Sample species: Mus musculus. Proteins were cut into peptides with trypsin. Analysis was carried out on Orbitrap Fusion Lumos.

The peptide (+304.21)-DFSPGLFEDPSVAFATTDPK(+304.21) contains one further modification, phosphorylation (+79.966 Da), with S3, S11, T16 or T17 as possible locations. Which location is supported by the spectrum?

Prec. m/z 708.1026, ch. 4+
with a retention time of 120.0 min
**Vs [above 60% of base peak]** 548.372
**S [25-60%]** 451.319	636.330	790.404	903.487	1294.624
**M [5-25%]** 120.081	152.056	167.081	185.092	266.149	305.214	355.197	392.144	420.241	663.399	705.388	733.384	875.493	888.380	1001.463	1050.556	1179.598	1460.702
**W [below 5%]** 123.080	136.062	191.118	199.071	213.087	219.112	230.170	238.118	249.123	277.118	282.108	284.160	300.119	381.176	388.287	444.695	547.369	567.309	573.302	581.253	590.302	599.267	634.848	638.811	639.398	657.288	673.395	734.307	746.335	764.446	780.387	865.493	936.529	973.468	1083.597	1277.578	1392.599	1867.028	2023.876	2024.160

The site of modification is S3; the peptide is (+304.21)-DFS(+79.97)PGLFEDPSVAFATTDPK(+304.21). Ion(s) b5 at 888.380, b6 at 1001.463 and b9 at 1392.599: match for S3, no match for S11. Supporting ion data: y5 at 865.493, b5 at 888.380 and b6 at 1001.463. Fit: S3, not T16. Ion evidence (y5 at 865.493, b5 at 888.380 and b6 at 1001.463) fits S3, not T17.

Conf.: high
Peak annotations: 120.081 Imm-F, 167.081 int(PS-H2O), 185.092 int(PS), 191.118 int(AF-CO), 213.087 int(DP), 219.112 int(AF), 249.123 int(FE-CO), 266.149 int(PSV-H2O), 277.118 int(FE), 282.108 int(DPS-H2O), 284.160 int(PSV), 300.119 int(DPS), 305.214 whole tag, 355.197 int(PSVA), 392.144 int(FED), 420.241 b1, 451.319 y1, 548.372 y2, 567.309 b2, 573.302 int(PSVAFA), 636.330 b3-H3PO4, 663.399 y3, 733.384 b4-H3PO4, 734.307 b3, 764.446 y4, 790.404 b5-H3PO4, 865.493 y5, 888.380 b5, 903.487 b6-H3PO4, 936.529 y6, 973.468 a6, 1001.463 b6, 1050.556 b7-H3PO4, 1083.597 y7, 1179.598 b8-H3PO4, 1277.578 b8, 1294.624 b9-H3PO4, 1392.599 b9